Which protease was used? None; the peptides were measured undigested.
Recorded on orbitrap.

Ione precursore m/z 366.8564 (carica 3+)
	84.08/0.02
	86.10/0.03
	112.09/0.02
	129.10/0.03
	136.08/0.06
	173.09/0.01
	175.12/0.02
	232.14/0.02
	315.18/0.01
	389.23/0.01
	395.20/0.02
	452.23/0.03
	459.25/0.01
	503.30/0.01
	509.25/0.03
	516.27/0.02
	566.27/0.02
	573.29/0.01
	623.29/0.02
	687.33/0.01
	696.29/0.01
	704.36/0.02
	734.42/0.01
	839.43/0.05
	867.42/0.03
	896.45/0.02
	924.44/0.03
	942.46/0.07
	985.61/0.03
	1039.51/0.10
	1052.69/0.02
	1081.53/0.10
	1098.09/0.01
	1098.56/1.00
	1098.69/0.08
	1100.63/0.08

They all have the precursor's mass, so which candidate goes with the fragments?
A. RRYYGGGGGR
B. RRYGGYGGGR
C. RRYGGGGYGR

C fits best.

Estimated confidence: 99%
Identified fragments:
* 112.09 = Imm-R-17
* 136.08 = Imm-Y
* 175.12 = y1
* 232.14 = y2
* 395.20 = y3
* 452.23 = y4
* 459.25 = b3-17
* 509.25 = y5
* 516.27 = b4-17
* 566.27 = y6
* 573.29 = b5-17
* 623.29 = y7
* 687.33 = b7-17
* 704.36 = b7
* 839.43 = a8
* 867.42 = b8
* 896.45 = a9
* 924.44 = b9
* 942.46 = y9
* 1098.56 = prec